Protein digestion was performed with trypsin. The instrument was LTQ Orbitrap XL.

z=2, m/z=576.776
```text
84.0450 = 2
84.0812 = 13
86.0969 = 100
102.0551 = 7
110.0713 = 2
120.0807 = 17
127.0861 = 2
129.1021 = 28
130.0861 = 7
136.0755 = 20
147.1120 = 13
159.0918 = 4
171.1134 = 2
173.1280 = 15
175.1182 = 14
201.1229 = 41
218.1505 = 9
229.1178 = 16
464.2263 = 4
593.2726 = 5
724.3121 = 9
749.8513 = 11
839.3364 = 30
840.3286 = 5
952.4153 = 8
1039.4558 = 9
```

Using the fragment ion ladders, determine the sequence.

For precursor m/z 576.776 and charge 2+: neutral mass 1151.537 Da.

y series (read from the C-terminus; start 19.018, water plus a proton):
y1 175.1182: +156.1004 = R
y(n) 464.2263: +289.1081 = a gap, left open
y(n) 593.2726: +129.0463 = E
y(n) 724.3121: +131.0395 = M
y(n) 839.3364: +115.0243 = D
y(n) 952.4153: +113.0789 = L/I
y(n) 1039.4558: +87.0405 = S
The gap from the last y ion to the whole peptide (MH+) is 113.09, which corresponds to L/I

Partial sequence: LSLDME{289.1081}R. Read L as L or I.

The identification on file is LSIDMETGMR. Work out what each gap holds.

289.1081: TGM, 289.110 by calculation
Peptide mass: 1151.531 Da (calculated).

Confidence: high
Marked peaks: 84.0450 E-H2O immonium | 86.0969 L/I immonium | 102.0551 E immonium | 173.1280 a2 | 175.1182 y1 | 201.1229 b2 | 229.1178 internal-ID | 464.2263 y4 | 593.2726 y5 | 724.3121 y6 | 839.3364 y7 | 952.4153 y8 | 1039.4558 y9